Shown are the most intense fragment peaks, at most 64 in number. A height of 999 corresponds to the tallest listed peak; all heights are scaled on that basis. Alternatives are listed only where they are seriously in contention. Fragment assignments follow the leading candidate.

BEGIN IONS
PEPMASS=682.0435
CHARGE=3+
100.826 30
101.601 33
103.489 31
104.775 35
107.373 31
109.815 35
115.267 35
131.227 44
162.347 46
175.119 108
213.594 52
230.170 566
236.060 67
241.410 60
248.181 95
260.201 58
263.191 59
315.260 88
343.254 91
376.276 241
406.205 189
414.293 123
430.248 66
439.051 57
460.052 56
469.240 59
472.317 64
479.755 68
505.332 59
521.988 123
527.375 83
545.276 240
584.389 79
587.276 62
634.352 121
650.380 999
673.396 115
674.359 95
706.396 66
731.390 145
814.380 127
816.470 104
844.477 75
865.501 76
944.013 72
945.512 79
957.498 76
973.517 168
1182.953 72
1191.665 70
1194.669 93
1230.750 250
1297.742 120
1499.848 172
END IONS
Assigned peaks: 230.170 (cleaved tag) | 376.276 (y1) | 430.248 (b2) | 545.276 (b3) | 673.396 (y8++) | 814.380 (b6) | 816.470 (y5) | 1230.750 (y7) | 1499.848 (y10)
Candidate: [TMT6plex]-EADPGDGK[TMT6plex]PVEDK[TMT6plex]
Chance of being right: 0.98
Modified residues: a TMT 6/10/11-plex tag on the N-terminus, a TMT 6/10/11-plex tag on K8 and a TMT 6/10/11-plex tag on K13; Molecular formula: C80[13C]12H149N18[15N]3O30; Calculated monoisotopic mass: 2043.1093 Da; Precursor error: -0.3 ppm; Backbone bonds with an ion: 6 of 12; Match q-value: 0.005; Measured neutral mass: 2043.109 Da; Stretches of unproven order: E1-A2, P4-G5, G7-K8, P9-D12

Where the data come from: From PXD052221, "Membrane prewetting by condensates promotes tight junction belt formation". Source organism: Canis lupus familiaris. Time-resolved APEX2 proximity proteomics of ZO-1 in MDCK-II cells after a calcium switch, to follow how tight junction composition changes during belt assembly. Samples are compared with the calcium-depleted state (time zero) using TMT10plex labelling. Sample conditions: strain: MDCK-II. The protein sample was treated with trypsin for digestion. Measured on Orbitrap Fusion Lumos.